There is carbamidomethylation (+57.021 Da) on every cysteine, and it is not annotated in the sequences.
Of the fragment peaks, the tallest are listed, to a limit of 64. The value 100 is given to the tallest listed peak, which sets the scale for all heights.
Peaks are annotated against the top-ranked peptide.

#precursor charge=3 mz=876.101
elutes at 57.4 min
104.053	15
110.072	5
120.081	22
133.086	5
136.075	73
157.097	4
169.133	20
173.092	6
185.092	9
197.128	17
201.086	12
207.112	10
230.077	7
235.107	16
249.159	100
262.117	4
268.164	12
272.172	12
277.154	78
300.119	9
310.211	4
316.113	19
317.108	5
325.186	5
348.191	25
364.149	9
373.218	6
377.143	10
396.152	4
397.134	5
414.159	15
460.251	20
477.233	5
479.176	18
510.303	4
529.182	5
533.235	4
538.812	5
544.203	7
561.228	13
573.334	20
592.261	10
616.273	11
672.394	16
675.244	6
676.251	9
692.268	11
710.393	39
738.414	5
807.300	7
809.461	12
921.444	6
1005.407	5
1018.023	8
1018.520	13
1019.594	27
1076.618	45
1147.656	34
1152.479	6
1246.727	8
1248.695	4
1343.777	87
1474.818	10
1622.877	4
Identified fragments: y2 +PR (272.172) | y3 +T (373.218) | y4 +S (460.251) | y5 +L (573.334) | y6 +H (710.393) | y7 +V (809.461) | y9 +PL (1019.594) | y9^2+ (510.303) | y10 +G (1076.618) | y10^2+ (538.812) | y11 +A (1147.656) | y12 +V (1246.727) | y13 +P (1343.777) | y13^2+ (672.394) | y14 +M (1474.818) | y19^2+ (1018.023) | b2 +IY (277.154) | b3 +A (348.191) | b4 +E (477.233) | b5 +D (592.261) | b9 (1005.407) | b10 +F (1152.479) | a2 (249.159) | internal-PS-28 (157.097) | internal-PV-28 (169.133) | internal-AE-28 (173.092) | internal-PS (185.092) | internal-PV (197.128) | internal-AE (201.086) | internal-YA-28 (207.112) | internal-NN[+0.9840] (230.077) | internal-YA (235.107) | internal-PVA (268.164) | internal-DPS (300.119) | internal-PLV (310.211) | internal-AED (316.113) | internal-SNN[+0.9840] (317.108) | internal-PVAG (325.186) | internal-YAE (364.149) | internal-NN[+0.9840]F (377.143) | internal-DPSN (414.159) | internal-YAED (479.176) | internal-PSNN[+0.9840]F (561.228) | internal-PSNN[+0.9840]FM (692.268) | imm M (104.053) | imm H (110.072) | imm F (120.081) | imm Y (136.075) | y19^2+ iso1 (1018.520)
What it could be:
- IYAEDPSNN[+0.9840]FMPVAGPLVHLSTPR 0.50
- IYAEDPSN[+0.9840]NFMPVAGPLVHLSTPR 0.45
Source protein: Methylcrotonoyl-CoA carboxylase subunit alpha, mitochondrial (MCCC1, Q96RQ3) | Residues: 386-409 | Protein's organism: Homo sapiens | Precursor neutral mass: 2625.281 Da

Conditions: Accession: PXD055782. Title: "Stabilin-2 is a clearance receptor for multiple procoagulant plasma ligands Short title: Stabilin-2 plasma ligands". Species: Homo sapiens. Recorded for this sample: material: cultured cells incubated with human plasma; treatment: human plasma and biotin (TurboID proximity labeling); extract: streptavidin pull-down of biotinylated proteins. Proteolytic enzyme: trypsin. How were the spectra acquired? On Q Exactive, using HCD.